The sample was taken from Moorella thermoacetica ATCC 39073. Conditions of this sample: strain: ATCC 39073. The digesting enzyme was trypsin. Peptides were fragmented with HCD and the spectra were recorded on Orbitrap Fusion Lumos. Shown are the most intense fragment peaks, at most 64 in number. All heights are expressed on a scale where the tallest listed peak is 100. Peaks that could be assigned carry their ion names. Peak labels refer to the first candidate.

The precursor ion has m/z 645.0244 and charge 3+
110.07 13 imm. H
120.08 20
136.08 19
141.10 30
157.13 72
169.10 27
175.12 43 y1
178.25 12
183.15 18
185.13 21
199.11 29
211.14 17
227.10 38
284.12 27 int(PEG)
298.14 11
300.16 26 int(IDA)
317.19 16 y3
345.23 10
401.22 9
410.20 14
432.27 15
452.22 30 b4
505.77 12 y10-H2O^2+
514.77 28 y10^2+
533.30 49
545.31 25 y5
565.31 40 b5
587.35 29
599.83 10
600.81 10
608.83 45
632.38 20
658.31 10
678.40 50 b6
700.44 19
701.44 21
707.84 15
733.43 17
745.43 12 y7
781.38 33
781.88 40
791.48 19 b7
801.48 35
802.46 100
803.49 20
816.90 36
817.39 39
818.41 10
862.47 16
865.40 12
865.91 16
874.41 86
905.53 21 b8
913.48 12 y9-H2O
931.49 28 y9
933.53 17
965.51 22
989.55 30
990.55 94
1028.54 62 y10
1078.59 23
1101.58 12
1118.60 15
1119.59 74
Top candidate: HSNIILLNPEGSIIDAAR
Confidence: 99%
Chemical formula: C84H141N25O27 | Calculated monoisotopic mass: 1932.0429 Da | Precursor error: +4.4 ppm | From protein: Rqc2 homolog RqcH (rqcH, Q2RK36) | Location: 125-142 | Order taken from the database: H1-I4, E10-G11, S12-I13, I14-D15